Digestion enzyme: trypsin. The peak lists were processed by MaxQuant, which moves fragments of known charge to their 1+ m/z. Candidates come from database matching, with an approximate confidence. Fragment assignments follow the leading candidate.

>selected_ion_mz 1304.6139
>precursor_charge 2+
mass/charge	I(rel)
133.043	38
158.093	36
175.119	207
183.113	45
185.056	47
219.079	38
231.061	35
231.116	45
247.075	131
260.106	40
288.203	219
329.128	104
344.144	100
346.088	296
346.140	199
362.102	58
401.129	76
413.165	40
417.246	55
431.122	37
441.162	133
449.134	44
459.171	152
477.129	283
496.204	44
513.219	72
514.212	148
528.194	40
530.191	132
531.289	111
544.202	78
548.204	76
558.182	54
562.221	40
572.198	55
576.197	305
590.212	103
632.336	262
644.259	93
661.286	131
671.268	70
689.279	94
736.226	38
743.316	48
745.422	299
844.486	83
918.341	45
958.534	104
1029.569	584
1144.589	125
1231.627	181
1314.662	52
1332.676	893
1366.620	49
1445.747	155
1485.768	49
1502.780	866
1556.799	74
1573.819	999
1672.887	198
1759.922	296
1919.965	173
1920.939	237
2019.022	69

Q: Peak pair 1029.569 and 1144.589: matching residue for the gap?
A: The spacing of 115.020 matches aspartate (D), whose residue mass is 115.027.

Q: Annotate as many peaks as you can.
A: {"y1 +R": 175.119, "y2 +L": 288.203, "y3 +E": 417.246, "y4 +N": 531.289, "y5 +T": 632.336, "y6 +L": 745.422, "y7 +V": 844.486, "y8 +N": 958.534, "y9 +A": 1029.569, "y10 +D": 1144.589, "y11 +S": 1231.627, "y12 +T": 1332.676, "y13 +I": 1445.747, "y14 +G": 1502.780, "y15 +A": 1573.819, "y16 +V": 1672.887, "y17 +S": 1759.922, "y18 +C(+57.02)": 1919.965, "y19 +V": 2019.022, "b3 +LN(+0.98)D": 344.144, "b4 +D": 459.171, "b5 +M": 590.212, "b6 +V": 689.279, "y1-NH3": 158.093, "y12-H2O": 1314.662, "y14-NH3": 1485.768, "y15-NH3": 1556.799, "b4-H2O": 441.162, "b5-H2O": 572.198, "b6-H2O": 671.268, "b8-H2O": 918.341, "a5": 562.221, "a6": 661.286, "internal-DM-CO": 219.079, "internal-N(+0.98)D": 231.061, "internal-MV": 231.116, "internal-DM": 247.075, "internal-VC(+57.02)": 260.106, "internal-N(+0.98)DD": 346.088, "internal-DMV": 346.140, "internal-DDM": 362.102, "internal-N(+0.98)DDM": 477.129, "C(cam) immonium": 133.043}

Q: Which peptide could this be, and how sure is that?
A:
#1 LN(+0.98)DDMVC(+57.02)SVAGITSDANVLTNELR 95%

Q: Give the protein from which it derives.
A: Proteasome subunit alpha type-4 (SFRICE_003436, A0A2H1WB52, Spodoptera frugiperda), residues 304 to 327; the same sequence is also encoded elsewhere (other genes: 3).